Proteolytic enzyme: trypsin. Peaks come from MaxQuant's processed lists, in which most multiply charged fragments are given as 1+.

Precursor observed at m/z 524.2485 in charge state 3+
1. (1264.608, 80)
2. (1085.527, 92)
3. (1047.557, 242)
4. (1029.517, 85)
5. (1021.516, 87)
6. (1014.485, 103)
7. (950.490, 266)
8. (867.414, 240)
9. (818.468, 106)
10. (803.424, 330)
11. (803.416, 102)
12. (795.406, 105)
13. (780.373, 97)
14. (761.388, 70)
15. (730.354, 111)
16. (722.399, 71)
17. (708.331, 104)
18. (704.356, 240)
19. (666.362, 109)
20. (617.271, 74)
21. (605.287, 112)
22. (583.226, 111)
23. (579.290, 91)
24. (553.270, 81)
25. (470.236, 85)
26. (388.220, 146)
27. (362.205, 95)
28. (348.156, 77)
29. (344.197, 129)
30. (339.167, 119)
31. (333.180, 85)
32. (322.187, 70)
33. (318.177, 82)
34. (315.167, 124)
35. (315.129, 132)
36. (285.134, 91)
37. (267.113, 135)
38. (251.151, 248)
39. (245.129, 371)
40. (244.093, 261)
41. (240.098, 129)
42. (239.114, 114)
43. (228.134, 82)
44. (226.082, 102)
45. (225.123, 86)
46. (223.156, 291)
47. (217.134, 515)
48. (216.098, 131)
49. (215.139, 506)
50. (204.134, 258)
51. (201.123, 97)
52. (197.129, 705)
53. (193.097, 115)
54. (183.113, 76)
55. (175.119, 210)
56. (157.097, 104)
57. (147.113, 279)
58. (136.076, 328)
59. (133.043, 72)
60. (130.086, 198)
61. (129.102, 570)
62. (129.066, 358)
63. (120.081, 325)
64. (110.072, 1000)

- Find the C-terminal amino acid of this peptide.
  Residue: lysine (K).

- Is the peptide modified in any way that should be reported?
  Yes, the following: oxidation on M9.

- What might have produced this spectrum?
  EINEAFHLM(ox)HEGK
ID confidence: 99%

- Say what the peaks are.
  H immonium = 110.072; F immonium = 120.081; y1-H2O = 129.102; y1-NH3 = 130.086; y1 = 147.113; y2 = 204.134; a2 = 215.139; b2-H2O = 225.123; NEA internal = 315.129; y3-H2O = 315.167; y3 = 333.180; b3-H2O = 339.167; EAF internal = 348.156; y4 = 470.236; y5-CH4SO = 553.270; y5 = 617.271; y6-CH4SO = 666.362; y6 = 730.354; y7-CH4SO = 803.416; y7 = 867.414; y8-CH4SO = 950.490; y8 = 1014.485; y9-CH4SO = 1021.516; y9 = 1085.527; y11-CH4SO = 1264.608